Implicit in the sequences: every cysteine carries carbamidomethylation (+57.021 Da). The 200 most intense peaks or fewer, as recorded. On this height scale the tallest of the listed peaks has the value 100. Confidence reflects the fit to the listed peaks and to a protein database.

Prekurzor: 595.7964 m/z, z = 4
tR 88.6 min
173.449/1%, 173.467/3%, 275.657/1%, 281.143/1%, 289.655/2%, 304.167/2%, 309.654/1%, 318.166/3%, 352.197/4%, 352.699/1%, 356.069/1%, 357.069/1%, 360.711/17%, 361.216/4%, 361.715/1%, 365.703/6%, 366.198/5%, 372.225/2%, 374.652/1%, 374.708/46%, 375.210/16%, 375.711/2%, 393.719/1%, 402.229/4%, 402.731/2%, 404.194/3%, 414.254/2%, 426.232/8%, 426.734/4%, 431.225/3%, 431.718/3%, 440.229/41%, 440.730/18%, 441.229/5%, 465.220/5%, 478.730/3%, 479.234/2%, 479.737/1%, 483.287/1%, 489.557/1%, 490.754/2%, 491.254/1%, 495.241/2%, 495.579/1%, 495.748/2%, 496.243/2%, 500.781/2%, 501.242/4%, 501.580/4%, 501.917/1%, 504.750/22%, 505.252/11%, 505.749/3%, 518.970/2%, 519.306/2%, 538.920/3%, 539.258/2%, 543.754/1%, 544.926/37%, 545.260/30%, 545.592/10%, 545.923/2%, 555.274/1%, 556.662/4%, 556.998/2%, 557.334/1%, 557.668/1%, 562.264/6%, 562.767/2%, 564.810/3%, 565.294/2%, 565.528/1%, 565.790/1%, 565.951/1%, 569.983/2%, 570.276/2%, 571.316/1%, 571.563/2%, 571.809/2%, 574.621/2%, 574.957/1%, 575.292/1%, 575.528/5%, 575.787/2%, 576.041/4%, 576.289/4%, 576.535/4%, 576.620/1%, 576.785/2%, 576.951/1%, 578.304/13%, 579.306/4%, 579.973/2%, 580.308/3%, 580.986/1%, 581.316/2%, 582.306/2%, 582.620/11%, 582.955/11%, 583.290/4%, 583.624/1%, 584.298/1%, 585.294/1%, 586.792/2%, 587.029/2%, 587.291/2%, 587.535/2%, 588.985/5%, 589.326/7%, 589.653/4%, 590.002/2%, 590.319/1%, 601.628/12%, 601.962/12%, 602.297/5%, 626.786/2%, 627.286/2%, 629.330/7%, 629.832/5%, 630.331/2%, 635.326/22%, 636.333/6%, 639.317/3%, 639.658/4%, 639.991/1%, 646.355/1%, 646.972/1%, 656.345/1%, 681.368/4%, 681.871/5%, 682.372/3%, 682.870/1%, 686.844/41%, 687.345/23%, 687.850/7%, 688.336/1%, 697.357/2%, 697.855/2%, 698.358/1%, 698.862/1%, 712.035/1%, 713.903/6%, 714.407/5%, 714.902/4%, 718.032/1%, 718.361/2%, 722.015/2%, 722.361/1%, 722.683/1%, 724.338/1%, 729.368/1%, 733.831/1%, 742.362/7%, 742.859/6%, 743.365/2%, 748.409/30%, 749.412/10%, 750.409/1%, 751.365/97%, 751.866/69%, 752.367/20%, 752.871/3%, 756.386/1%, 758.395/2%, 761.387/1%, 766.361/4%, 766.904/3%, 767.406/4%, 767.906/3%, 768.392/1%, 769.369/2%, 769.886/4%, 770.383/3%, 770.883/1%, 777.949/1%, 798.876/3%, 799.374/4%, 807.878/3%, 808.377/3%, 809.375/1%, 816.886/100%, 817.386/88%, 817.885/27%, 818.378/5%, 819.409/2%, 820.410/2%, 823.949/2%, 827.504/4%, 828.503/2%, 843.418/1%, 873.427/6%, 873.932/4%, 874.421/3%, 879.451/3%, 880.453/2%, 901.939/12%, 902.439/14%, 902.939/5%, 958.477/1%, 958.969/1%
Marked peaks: b6-NH3²⁺ 281.14 | b6²⁺ 289.66 | b7-NH3²⁺ 309.65 | b7²⁺ 318.17 | b8-H2O²⁺ 365.70 | b8-NH3²⁺ 366.20 | b8²⁺ 374.71 | b8²⁺ 13C 375.21 | b8²⁺ 13C2 375.71 | b9-H2O²⁺ 431.23 | b9-NH3²⁺ 431.72 | b9²⁺ 440.23 | b9²⁺ 13C 440.73 | b9²⁺ 13C2 441.23 | b5 465.22 | y8²⁺ 500.78 | y12³⁺ 501.24 | y12³⁺ 13C 501.58 | y12³⁺ 13C2 501.92 | b10²⁺ 504.75 | b10²⁺ 13C 505.25 | b10²⁺ 13C2 505.75 | y13³⁺ 544.93 | y13³⁺ 13C 545.26 | y13³⁺ 13C2 545.59 | y13³⁺ 13C3 545.92 | b11²⁺ 562.26 | b11²⁺ 13C 562.77 | y9²⁺ 564.81 | b6 578.30 | b6 13C 579.31 | b6 13C2 580.31 | y14³⁺ 582.62 | y14³⁺ 13C 582.96 | y14³⁺ 13C2 583.29 | y14³⁺ 13C3 583.62 | y15³⁺ 601.63 | y15³⁺ 13C 601.96 | y15³⁺ 13C2 602.30 | b12²⁺ 626.79 | b12²⁺ 13C 627.29 | y10²⁺ 629.33 | y10²⁺ 13C 629.83 | y10²⁺ 13C2 630.33 | b7 635.33 | b7 13C 636.33 | y16³⁺ 639.32 | y11²⁺ 686.84 | y11²⁺ 13C 687.35 | y11²⁺ 13C2 687.85 | y19³⁺ 729.37 | y12-H2O²⁺ 742.36 | y12-H2O²⁺ 13C 742.86 | y12-H2O²⁺ 13C2 743.37 | b8 748.41 | b8 13C 749.41 | b8 13C2 750.41 | y12²⁺ 751.37 | y12²⁺ 13C 751.87 | y12²⁺ 13C2 752.37 | y12²⁺ 13C3 752.87 | y13-H2O²⁺ 807.88 | y13-H2O²⁺ 13C 808.38 | y13²⁺ 816.89 | y13²⁺ 13C 817.39 | y13²⁺ 13C2 817.89 | y14²⁺ 873.43 | y14²⁺ 13C 873.93 | b9 879.45 | b9 13C 880.45 | y15²⁺ 901.94 | y15²⁺ 13C 902.44 | y15²⁺ 13C2 902.94 | y16²⁺ 958.48
Best candidate: GHQAALGLMEDEQEQAQQLRK
Estimated confidence: 99%
Lower-ranked matches: nothing close
Modified residues: none | Calculated mass: 2379.1601 Da | Explained intensity: 77% | Protein: Secernin-2 (Scrn2, Q8VCA8) | Residues: 361-381 | Measured neutral mass: 2379.156 Da

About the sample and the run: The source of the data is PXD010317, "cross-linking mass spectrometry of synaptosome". Material from Mus musculus was analysed. Synaptosomes/microsomes isolated by sucrose-gradient centrifugation, cross-linked with 1 mM DSSO, reduced, alkylated, Lys-C/trypsin digested, SCX fractionated; C18 reversed-phase LC on Orbitrap with CID-MS2-MS3-ETD-MS2 acquisition. Recorded for this sample: run type: fraction series; strain: C57BL/6; material: hippocampus; extract: synaptosome fraction; treatment: DSSO cross-linking; fraction: SCX fraction 19. Digestion of the proteins employed trypsin. The spectra come from LTQ Orbitrap Elite, and fragmentation was by CID.